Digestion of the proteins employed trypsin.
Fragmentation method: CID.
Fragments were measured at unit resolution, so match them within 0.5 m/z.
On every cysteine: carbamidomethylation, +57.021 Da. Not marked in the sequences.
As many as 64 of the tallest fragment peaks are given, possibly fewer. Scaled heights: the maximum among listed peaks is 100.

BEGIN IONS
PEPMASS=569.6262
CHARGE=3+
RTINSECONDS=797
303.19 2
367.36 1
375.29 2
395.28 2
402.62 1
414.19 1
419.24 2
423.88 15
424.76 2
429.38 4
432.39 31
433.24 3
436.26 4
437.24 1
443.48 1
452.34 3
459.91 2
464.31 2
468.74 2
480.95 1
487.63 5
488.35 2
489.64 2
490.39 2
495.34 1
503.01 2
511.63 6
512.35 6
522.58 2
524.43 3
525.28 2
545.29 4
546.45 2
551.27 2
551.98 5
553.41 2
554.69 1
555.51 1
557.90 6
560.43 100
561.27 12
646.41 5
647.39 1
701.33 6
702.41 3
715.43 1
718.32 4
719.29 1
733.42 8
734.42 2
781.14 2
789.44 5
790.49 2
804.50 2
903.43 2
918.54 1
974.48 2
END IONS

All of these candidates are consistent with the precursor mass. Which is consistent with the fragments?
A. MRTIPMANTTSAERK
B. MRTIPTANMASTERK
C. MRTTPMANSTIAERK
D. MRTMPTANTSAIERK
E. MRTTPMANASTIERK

MRTTPMANASTIERK (E).

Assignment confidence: almost certain
Ions assigned: 560.43: y10++; 432.39: y3; 733.42: y6; 646.41: y5; 789.44: b7; 718.32: b6; 545.29: y4; 433.24: y3 M+1; 452.34: b8++; 781.14: b14++; 490.39: b4; 459.91: y8++; 790.49: b7 M+1; 734.42: y6 M+1; 647.39: y5 M+1; 719.29: b6 M+1